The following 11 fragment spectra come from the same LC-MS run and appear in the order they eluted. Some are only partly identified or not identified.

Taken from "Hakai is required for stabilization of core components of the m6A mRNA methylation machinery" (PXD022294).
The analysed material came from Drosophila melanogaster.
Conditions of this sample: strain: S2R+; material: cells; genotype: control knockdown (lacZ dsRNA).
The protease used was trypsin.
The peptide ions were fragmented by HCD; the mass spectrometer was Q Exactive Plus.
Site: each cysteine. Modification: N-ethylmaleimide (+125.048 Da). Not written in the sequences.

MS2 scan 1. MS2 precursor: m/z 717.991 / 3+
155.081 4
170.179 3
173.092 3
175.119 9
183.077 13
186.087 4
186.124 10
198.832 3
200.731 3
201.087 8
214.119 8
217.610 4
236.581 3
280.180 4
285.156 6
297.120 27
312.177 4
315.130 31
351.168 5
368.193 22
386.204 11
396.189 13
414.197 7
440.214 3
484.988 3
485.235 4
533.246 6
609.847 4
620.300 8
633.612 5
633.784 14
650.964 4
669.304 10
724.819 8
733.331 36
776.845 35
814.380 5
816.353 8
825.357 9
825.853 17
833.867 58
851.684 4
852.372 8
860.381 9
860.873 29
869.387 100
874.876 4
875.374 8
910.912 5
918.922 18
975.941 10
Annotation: 173.092 a2, 175.119 y1, 183.077 b2-H2O, 186.087 int(AN), 186.124 int(NV-CO), 201.087 b2, 214.119 int(NV), 285.156 int(ANV), 297.120 b3-H2O, 312.177 y2, 315.130 b3, 386.204 a4, 396.189 b4-H2O, 414.197 b4, 485.235 b5, 533.246 y9^2, 620.300 y5, 633.784 y11^2, 650.964 y19^3, 724.819 y14-NH3^2, 733.331 y14^2, 776.845 y15^2, 825.357 y16-NH3^2, 825.853 y16-NH3^2 13C, 833.867 y16^2, 860.381 y17-H2O^2, 860.873 y17-NH3^2, 869.387 y17^2, 918.922 y18^2, 975.941 y19^2
Hits:
  EANVANSGAASNNHGHGHNHR selected as M+1 (prob. 0.99)
Calculated mass: 2149.9499 Da | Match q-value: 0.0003 | Organism: Drosophila melanogaster | Stretches of unproven order: E1-A2, G8-A10, S11-N12, N13-H16, G17-N19

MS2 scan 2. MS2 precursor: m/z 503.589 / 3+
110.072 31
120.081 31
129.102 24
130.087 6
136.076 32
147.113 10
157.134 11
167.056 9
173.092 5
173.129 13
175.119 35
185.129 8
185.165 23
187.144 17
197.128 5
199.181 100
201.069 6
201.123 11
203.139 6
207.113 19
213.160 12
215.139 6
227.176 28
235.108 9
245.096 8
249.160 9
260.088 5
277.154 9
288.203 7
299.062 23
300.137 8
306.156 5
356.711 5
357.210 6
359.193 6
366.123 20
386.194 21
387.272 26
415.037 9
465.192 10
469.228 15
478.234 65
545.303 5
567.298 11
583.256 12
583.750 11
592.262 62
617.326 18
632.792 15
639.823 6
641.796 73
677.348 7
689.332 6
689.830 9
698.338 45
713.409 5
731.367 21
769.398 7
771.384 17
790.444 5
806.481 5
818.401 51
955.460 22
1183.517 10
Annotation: 110.072 imm(H), 175.119 y1, 185.165 int(LV-CO), 199.181 a2, 213.160 int(LV), 227.176 b2, 288.203 y2, 366.123 int(CH), 387.272 y3, 465.192 int(VCH), 469.228 y8-H2O^2, 478.234 y8^2, 583.256 y9-H2O^2, 583.750 y9-NH3^2, 592.262 y9^2, 617.326 y5, 632.792 y10-H2O^2, 641.796 y10^2, 689.332 y11-H2O^2, 689.830 y11-NH3^2, 698.338 y11^2, 731.367 y6, 818.401 y7, 955.460 y8, 1183.517 y9
Hits:
  LLVCHSNN[Deamidated]DVLR (prob. 0.95)
Calculated mass: 1507.7453 Da | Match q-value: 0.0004 | Organism: Drosophila melanogaster | Stretches of unproven order: N8-D9

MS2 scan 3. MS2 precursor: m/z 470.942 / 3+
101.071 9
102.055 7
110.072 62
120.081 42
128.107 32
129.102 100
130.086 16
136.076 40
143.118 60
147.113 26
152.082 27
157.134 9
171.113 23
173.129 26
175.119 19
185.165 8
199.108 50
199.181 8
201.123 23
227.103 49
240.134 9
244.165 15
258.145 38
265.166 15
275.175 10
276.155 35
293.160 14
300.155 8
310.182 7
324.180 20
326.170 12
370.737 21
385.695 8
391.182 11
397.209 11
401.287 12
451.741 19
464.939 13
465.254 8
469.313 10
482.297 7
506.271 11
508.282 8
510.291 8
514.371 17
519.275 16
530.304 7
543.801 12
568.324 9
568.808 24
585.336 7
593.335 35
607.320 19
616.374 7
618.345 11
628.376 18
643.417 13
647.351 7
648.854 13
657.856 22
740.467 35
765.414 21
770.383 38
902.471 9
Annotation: 102.055 imm(E), 110.072 imm(H), 136.076 imm(Y), 152.082 a1, 175.119 y1, 265.166 a2, 293.160 b2, 370.737 y6^2, 401.287 y3, 464.939 precursor-H2O^3, 514.371 y4, 616.374 y10^2, 643.417 y5, 740.467 y6
Hits:
  [Acetyl]-HISYKPEILLR (prob. 0.55)

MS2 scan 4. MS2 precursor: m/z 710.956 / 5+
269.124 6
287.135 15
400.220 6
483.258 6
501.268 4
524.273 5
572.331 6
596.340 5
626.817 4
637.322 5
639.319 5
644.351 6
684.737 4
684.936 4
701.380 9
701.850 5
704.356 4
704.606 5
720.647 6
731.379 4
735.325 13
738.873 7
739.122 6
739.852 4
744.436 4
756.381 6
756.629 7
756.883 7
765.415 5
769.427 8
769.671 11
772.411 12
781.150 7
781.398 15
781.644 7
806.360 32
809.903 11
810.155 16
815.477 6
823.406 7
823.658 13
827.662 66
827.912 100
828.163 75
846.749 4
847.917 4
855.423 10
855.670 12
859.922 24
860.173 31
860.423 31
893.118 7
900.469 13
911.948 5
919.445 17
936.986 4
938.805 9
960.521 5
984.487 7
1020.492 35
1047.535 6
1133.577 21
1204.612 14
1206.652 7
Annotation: 524.273 y8^2, 572.331 y4, 701.380 y5, 731.379 y17^3, 772.411 y6, 847.917 y13^2, 893.118 y22^3, 900.469 y7, 911.948 y14^2, 938.805 y23^3, 984.487 y24^3, 1047.535 y8
Hits:
  LEADVAHHGELADQLKQKDEQFFQAEHFLR selected as M+1 (prob. 0.85)
Calculated mass: 3548.7437 Da | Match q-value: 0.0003 | Organism: Drosophila melanogaster | Stretches of unproven order: L1-A6, G9-D13, Q14-K16, K18-F22, H27-R30

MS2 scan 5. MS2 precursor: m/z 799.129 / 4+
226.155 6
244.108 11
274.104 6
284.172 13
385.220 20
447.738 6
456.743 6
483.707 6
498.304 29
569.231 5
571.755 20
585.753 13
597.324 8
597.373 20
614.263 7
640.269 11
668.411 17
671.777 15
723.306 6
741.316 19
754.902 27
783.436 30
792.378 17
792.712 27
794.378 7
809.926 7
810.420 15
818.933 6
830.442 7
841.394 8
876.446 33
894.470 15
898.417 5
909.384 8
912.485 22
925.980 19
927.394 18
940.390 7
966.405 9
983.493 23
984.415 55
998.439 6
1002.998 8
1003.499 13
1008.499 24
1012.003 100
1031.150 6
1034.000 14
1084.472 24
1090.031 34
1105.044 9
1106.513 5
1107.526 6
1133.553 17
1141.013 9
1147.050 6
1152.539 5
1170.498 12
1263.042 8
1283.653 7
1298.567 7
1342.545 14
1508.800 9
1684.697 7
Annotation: 226.155 int(PK), 244.108 int(WG), 274.104 b3, 284.172 y2, 385.220 y3, 447.738 y8-H2O^2, 456.743 y8^2, 483.707 b10-H2O^2, 498.304 y4, 569.231 b6, 585.753 b11^2, 597.324 int(PKEEI), 597.373 y5, 614.263 b12^2, 640.269 b7, 668.411 y6, 671.777 b13^2, 741.316 b8, 754.902 y13^2, 783.436 y7, 794.378 precursor-H2O^4, 809.926 y14-H2O^2, 810.420 y14-NH3^2, 818.933 y14^2, 876.446 y15^2, 894.470 y8-H2O, 909.384 b9-H2O, 912.485 y8, 925.980 y16^2, 927.394 b9, 966.405 b10-H2O, 983.493 y17^2, 984.415 b10, 1002.998 y18-H2O^2, 1003.499 y18-NH3^2, 1012.003 y18^2, 1031.150 y28^3, 1084.472 b20^2, 1105.044 y19^2, 1133.553 y20^2, 1141.013 b21^2, 1170.498 b11, 1263.042 b23^2, 1283.653 y11, 1298.567 b24^2, 1342.545 b13, 1508.800 y13, 1684.697 b16
Hits:
  TGDGTHATWGWGDVDQPKEEIEDAVITHK selected as M+1 (prob. 0.99)
Calculated mass: 3191.4796 Da | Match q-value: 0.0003 | Organism: Drosophila melanogaster | Stretches of unproven order: G2-D3, G4-H6, P17-K18, H28-K29

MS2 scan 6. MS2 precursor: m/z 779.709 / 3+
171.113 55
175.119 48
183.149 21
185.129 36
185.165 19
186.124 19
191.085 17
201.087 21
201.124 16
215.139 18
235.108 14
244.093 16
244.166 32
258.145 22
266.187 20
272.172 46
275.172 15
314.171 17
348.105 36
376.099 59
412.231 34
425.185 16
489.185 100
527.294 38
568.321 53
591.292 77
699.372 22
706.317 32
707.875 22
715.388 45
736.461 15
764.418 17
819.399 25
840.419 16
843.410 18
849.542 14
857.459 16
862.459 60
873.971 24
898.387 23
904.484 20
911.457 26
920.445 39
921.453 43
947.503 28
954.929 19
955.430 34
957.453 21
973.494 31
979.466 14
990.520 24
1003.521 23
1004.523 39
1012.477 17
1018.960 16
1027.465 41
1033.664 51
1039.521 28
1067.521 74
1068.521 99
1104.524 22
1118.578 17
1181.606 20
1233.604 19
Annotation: 258.145 y2-NH3, 266.187 b2-H2O, 275.172 y2, 412.231 y3, 568.321 y5, 715.388 y6, 843.410 b7, 862.459 y7, 954.929 b16-NH3^2, 955.430 b16-NH3^2 13C, 957.453 b8, 973.494 y8-NH3, 990.520 y8, 1018.960 y17-NH3^2, 1027.465 y17^2, 1104.524 b9, 1118.578 y9, 1233.604 y10
Hits:
  [Acetyl]-LKDSDLENFDQQFFGVHQK (prob. 0.85)
Calculated mass: 2336.1073 Da | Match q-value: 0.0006 | Stretches of unproven order: L1-K2, D3-E7, G15-V16, Q18-K19

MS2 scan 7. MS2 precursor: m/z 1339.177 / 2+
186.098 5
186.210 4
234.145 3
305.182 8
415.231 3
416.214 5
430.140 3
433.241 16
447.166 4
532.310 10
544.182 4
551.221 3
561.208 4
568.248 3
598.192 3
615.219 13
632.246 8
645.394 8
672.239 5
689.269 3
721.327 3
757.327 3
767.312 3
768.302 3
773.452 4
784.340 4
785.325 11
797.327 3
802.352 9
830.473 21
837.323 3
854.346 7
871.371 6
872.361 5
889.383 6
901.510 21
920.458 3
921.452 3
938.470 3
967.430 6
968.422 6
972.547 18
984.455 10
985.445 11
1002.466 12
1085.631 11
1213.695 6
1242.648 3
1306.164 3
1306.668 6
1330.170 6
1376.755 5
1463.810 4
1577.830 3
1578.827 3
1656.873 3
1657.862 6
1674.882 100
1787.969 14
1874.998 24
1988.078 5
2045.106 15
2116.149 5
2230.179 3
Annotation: 234.145 y2, 305.182 y3, 415.231 y4-H2O, 416.214 y4-NH3, 430.140 b5-NH3, 433.241 y4, 447.166 b5, 532.310 y5, 544.182 b6-NH3, 561.208 b6, 568.248 b7-CH4SO, 615.219 b7-NH3, 632.246 b7, 645.394 y6, 672.239 b8-NH3, 689.269 b8, 773.452 y7, 784.340 b9-H2O, 785.325 b9-NH3, 802.352 b9, 830.473 y8, 871.371 b10-H2O, 872.361 b10-NH3, 889.383 b10, 901.510 y9, 938.470 b11-CH4SO, 972.547 y10, 984.455 b11-H2O, 985.445 b11-NH3, 1002.466 b11, 1085.631 y11, 1213.695 y12, 1306.668 precursor-CH4SO^2, 1330.170 precursor-NH3^2, 1376.755 y13, 1577.830 y15, 1578.827 y15 13C, 1656.873 y16-H2O, 1657.862 y16-NH3, 1674.882 y16, 1787.969 y17, 1874.998 y18, 1988.078 y19, 2045.106 y20, 2116.149 y21, 2230.179 y22
Hits:
  GGNAM[Oxidation]NAGLSLPNSYQLAAGQLVQASK selected as M+1 (prob. 0.99)
Calculated mass: 2675.3337 Da | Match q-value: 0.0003 | Stretches of unproven order: G1-M5, N13-S14, S26-K27

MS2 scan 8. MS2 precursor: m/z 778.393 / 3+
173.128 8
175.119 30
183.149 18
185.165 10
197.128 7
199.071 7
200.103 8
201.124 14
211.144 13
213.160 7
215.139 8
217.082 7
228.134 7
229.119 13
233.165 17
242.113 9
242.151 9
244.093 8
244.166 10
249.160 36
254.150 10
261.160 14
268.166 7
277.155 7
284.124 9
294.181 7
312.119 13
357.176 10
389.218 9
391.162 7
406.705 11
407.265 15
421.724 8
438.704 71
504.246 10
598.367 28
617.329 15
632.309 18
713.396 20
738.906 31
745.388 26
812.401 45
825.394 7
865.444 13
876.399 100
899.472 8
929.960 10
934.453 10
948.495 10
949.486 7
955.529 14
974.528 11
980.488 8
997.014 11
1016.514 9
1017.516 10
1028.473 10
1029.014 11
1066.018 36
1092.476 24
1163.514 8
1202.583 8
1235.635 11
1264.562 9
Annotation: 175.119 y1, 233.165 a2, 261.160 b2, 357.176 int(QDL), 389.218 b3, 391.162 int(FQD), 406.705 y7-CH4SO^2, 438.704 y7^2, 504.246 b4, 617.329 b5, 632.309 y5, 745.388 b6, 812.401 y7-CH4SO, 876.399 y7, 955.529 b8, 1028.473 y9-CH4SO, 1092.476 y9, 1163.514 y10, 1264.562 y11
Hits:
  LFQDLQPLLTASEPM[Oxidation]SNQQR selected as M+1 (prob. 0.98)
Calculated mass: 2331.1529 Da | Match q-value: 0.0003 | Organism: Drosophila melanogaster | Stretches of unproven order: L1-F2, P7-L8, S12-E13, P14-M15, S16-Q19

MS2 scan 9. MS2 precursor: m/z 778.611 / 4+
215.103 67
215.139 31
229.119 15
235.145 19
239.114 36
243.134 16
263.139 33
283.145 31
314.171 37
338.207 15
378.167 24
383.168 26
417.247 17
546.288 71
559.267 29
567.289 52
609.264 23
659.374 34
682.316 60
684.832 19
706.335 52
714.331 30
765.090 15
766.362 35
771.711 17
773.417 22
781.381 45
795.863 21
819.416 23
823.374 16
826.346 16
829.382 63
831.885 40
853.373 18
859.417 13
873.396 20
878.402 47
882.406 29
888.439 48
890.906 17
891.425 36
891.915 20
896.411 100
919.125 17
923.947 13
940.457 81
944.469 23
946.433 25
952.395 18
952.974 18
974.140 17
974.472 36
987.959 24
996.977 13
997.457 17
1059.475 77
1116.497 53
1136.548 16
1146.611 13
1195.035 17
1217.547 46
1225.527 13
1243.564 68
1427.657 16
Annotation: 239.114 b2, 383.168 b4, 417.247 y3, 546.288 y4, 609.264 b6, 659.374 y5, 684.832 b12^2, 766.362 b13^2, 773.417 y6, 823.374 b14-NH3^2, 831.885 b14^2, 873.396 b15-H2O^2, 882.406 b15^2, 888.439 y7, 946.433 b16^2, 952.395 b9, 987.959 b17-H2O^2, 1116.497 y8, 1217.547 y9, 1225.527 b20^2
Hits:
  THGSPEIDDFRLYMTQTCDNIELER selected as M+3 (prob. 0.99)
Calculated mass: 3107.3965 Da | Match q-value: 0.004 | Organism: Drosophila melanogaster | Stretches of unproven order: T1-H2, G3-S4, P5-E6, I7-D9, F10-L12, L23-R25

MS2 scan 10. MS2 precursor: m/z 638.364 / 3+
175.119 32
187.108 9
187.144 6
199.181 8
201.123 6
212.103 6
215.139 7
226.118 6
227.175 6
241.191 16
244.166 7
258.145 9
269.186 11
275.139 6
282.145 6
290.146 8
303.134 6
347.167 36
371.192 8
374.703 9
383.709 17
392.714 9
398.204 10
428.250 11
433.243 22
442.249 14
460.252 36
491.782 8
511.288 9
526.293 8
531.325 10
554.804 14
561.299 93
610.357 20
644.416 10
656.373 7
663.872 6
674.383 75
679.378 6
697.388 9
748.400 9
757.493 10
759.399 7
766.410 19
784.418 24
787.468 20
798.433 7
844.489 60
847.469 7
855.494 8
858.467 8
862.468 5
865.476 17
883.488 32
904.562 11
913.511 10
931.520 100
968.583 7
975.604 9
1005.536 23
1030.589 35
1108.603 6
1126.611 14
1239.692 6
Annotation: 175.119 y1, 187.108 int(VS), 187.144 int(LT-CO), 199.181 int(LL-CO), 215.139 int(LT), 227.175 int(LL), 258.145 int(SGL), 290.146 y2, 347.167 y3, 383.709 b8-H2O^2, 392.714 b8^2, 398.204 b4, 433.243 b9-H2O^2, 442.249 b9^2, 460.252 y4, 491.782 b10^2, 511.288 b5, 526.293 b11-H2O^2, 554.804 b12-H2O^2, 561.299 y5, 610.357 b6, 656.373 y6-H2O, 674.383 y6, 679.378 b7-H2O, 697.388 b7, 766.410 b8-H2O, 784.418 b8, 787.468 y7, 844.489 y8, 855.494 a9, 865.476 b9-H2O, 883.488 b9, 913.511 y9-H2O, 931.520 y9, 1030.589 y10, 1108.603 b12-H2O, 1126.611 b12, 1239.692 b13
Hits:
  [Delta:H(2)C(2)]-AGKDLVSSVVSGLLTIGDR (prob. 0.65)

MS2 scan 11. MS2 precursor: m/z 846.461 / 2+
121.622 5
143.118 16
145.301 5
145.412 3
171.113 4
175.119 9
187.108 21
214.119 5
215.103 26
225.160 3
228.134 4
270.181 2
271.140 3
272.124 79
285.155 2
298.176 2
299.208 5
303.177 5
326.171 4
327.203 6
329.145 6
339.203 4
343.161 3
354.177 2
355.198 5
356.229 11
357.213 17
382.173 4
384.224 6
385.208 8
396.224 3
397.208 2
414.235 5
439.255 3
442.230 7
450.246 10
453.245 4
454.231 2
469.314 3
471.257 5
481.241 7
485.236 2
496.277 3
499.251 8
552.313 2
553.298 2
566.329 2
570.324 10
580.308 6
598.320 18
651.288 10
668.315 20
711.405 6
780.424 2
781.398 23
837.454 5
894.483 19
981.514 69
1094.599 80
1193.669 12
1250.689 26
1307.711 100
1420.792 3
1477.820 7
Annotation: 143.118 int(GI-CO), 171.113 int(GI), 175.119 y1, 187.108 a2, 214.119 int(GGV), 215.103 b2, 228.134 int(GIG), 270.181 int(VGI), 272.124 b3, 285.155 int(GIGG), 303.177 y2, 327.203 int(VGIG), 357.213 a4, 385.208 b4, 414.235 a5, 442.230 b5, 450.246 y3, 471.257 a6, 481.241 b6-H2O, 499.251 b6, 570.324 a7, 580.308 b7-H2O, 598.320 b7, 651.288 y4-NH3, 668.315 y4, 711.405 b8, 780.424 b9-H2O, 781.398 y5, 837.454 precursor-H2O^2, 894.483 y6, 981.514 y7, 1094.599 y8, 1193.669 y9, 1250.689 y10, 1307.711 y11, 1420.792 y12, 1477.820 y13
Hits:
  DVGIGGVISLLW[Dioxidation]FQR (prob. 0.90)
Calculated mass: 1690.9043 Da | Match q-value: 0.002 | Stretches of unproven order: D1-V2